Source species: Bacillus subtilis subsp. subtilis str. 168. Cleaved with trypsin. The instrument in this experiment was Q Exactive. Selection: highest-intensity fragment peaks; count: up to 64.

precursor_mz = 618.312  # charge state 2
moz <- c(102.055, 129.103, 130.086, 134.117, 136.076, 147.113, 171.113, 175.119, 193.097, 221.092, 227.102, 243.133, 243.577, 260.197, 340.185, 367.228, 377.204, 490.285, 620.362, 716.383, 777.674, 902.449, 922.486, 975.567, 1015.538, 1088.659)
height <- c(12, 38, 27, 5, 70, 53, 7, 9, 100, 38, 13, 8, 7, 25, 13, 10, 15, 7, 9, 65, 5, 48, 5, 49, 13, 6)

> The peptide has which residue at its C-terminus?
K (lysine).

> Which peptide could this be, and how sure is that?
GYLGEPELTEK (0.99)

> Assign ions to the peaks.
mz,ion
147.113,y1
377.204,y3
490.285,y4
716.383,y6
902.449,y8
1015.538,y9
221.092,b2
129.103,y1-18
130.086,y1-17
193.097,a2
171.113,internal-LG
227.102,internal-EP
243.133,internal-EL
340.185,internal-PEL
102.055,immonium E
136.076,immonium Y